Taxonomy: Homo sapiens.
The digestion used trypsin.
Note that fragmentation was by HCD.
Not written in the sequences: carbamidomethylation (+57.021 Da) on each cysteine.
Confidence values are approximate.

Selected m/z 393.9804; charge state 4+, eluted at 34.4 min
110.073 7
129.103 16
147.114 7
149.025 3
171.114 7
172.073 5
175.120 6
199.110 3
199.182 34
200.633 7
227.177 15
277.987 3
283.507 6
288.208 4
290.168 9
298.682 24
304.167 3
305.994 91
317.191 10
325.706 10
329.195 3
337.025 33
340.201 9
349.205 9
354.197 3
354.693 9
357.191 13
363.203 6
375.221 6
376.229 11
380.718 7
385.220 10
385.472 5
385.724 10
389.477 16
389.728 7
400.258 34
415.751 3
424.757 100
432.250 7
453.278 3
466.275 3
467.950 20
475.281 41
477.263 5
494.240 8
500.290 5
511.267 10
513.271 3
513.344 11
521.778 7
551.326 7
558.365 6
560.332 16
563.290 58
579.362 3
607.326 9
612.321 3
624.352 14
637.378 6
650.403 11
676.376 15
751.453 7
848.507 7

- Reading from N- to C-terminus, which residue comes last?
  K (lysine).

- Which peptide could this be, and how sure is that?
  GNKGPGLTPTHLPGVK [99%]

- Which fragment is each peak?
  110.073 immonium H, 129.103 y1-H2O, 147.114 y1, 171.114 int GL, 172.073 b2, 199.110 int TP, 200.633 y4 2+, 283.507 y8 3+, 304.167 b7-NH3 2+, 317.191 y9 3+, 325.706 y6 2+, 329.195 a4, 340.201 int KGPG, 354.197 b8-H2O 2+, 354.693 b8-NH3 2+, 357.191 b4, 363.203 b8 2+, 376.229 y7 2+, 389.477 precursor-H2O 4+, 389.728 precursor-NH3 4+, 400.258 y4, 415.751 y8-H2O 2+, 424.757 y8 2+, 466.275 y9-H2O 2+, 467.950 y14 3+, 475.281 y9 2+, 494.240 b6-NH3, 511.267 b6, 513.344 y5, 521.778 b11-H2O 2+, 551.326 y11-H2O 2+, 560.332 y11 2+, 607.326 b7-NH3, 624.352 b7, 637.378 y13 2+, 650.403 y6, 751.453 y7, 848.507 y8